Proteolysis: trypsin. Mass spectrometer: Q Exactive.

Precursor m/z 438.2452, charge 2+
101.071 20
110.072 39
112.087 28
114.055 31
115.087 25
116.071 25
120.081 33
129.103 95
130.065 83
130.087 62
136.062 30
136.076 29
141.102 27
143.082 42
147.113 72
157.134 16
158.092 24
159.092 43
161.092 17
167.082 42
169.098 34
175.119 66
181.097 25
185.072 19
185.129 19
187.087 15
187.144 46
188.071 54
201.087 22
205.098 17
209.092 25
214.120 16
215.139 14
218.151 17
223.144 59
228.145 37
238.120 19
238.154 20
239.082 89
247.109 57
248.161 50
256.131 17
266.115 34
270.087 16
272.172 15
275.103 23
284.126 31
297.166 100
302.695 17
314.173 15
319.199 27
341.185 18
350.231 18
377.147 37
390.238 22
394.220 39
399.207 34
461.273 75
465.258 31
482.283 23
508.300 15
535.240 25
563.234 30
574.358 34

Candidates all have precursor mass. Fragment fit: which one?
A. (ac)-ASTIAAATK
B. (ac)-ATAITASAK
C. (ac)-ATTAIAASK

Answer: A ((ac)-ASTIAAATK).

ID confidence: 99%
Peaks accounted for: {"b1": 114.055, "y1-H2O": 129.103, "y1-NH3": 130.087, "y1": 147.113, "b2": 201.087, "y2": 248.161, "b3-H2O": 284.126, "y3": 319.199, "y4": 390.238, "y5": 461.273, "y6": 574.358}